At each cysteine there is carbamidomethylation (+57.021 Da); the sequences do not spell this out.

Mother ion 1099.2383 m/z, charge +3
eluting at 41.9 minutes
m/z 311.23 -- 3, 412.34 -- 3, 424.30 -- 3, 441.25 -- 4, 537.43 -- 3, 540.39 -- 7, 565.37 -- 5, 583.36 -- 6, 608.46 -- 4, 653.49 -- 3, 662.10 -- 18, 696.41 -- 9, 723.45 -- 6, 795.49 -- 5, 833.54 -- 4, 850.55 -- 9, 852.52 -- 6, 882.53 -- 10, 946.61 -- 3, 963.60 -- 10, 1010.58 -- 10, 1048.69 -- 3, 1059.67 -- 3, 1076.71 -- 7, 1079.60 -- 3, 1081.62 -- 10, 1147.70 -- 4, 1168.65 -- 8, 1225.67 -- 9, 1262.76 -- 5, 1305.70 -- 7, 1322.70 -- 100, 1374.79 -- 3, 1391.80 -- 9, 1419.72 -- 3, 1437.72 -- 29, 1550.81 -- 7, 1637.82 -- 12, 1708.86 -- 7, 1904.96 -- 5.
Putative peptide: ALVQQPNVLLADEPVASLDPGSAQSVMNYLR 99%
Modified residues: none
Explained intensity: 90%
Cleavages seen: 21 of 30
Measured neutral mass: 3294.693 Da
Order taken from the database: A1-Q4, P6-V8, P14-V15, N28-R31
Identified fragments:
mz,ion
565.37,y4
696.41,y5
795.49,y6
882.53,y7
1010.58,y8
1081.62,y9
1168.65,y10
1225.67,y11
1322.70,y12
662.10,y12²⁺
1437.72,y13
1550.81,y14
1637.82,y15
1708.86,y16
1904.96,y18
412.34,b4
540.39,b5
850.55,b8
963.60,b9
1076.71,b10
1147.70,b11
1262.76,b12
1391.80,b13
1305.70,y12-NH3
1419.72,y13-H2O
833.54,b8-NH3
946.61,b9-NH3
1059.67,b10-NH3
1374.79,b13-NH3
723.45,a7
1048.69,a10

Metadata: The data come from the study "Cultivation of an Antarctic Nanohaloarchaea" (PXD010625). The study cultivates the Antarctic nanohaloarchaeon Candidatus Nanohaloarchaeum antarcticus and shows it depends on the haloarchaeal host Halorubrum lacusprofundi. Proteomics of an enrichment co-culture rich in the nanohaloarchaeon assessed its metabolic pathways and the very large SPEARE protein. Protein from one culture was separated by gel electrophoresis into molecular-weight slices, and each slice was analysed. The sample: run type: fraction series; organism: Candidatus Nanohaloarchaeum antarcticus with Halorubrum lacusprofundi (enrichment co-culture); material: cells (whole cell protein extract); extract: SDS-PAGE gel slice, in-gel trypsin digest; fraction: gel slice below 52 kDa. Protease: trypsin. Acquisition instrument: Orbitrap Fusion Lumos. Fragments were measured at unit resolution, so match them within 0.5 m/z.